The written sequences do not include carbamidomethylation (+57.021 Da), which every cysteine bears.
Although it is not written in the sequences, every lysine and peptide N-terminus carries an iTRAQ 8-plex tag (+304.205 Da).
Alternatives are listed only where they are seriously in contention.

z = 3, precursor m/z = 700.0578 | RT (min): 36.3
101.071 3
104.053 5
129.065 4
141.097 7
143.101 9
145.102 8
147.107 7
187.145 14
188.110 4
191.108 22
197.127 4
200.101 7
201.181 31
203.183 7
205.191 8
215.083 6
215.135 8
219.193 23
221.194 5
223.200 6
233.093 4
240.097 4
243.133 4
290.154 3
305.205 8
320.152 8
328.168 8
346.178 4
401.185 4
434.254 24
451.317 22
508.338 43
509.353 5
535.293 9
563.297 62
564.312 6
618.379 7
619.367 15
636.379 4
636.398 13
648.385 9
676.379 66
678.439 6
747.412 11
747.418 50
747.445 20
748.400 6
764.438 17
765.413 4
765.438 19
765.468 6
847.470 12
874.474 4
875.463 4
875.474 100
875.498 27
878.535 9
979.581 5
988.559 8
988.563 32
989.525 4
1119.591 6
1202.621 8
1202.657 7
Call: EELAQLMTLEQGK
Posterior probability: 0.99
Competing matches: none found
Theoretical neutral mass: 2097.1601 Da
Error: -4.1 ppm
Bonds covered: 11 of 12
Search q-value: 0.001
Protein match: Succinate-semialdehyde dehydrogenase (Ahy_A07g035935, A0A445CEU3)
Residues: 141-153
Protein's organism: Arachis hypogaea
Residues the ladder does not order: T8-L9
Ions assigned: b5 at 875.47, b3 at 676.38, b2 at 563.30, b4 at 747.42, y2 at 508.34, b6 at 988.56, b1 at 434.25, y1 at 451.32, y4 at 765.44, y3-NH3 at 619.37, y3 at 636.40, a3 at 648.39, internal LMT-H2O at 328.17, internal AQ at 200.10, internal MT-H2O at 215.08, b7 at 1119.59, immonium M at 104.05, y6 at 979.58, internal MT at 233.09, internal EL at 243.13, internal LMT at 346.18, immonium Q at 101.07

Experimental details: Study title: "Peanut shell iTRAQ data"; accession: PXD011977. Organism(s): Arachis hypogaea. Sample conditions: run type: fraction series; material: shell; extract: high-pH reversed-phase peptide fraction; itraq channels: mixed treatment conditions. The digest was prepared with trypsin. Which instrument? TripleTOF 5600.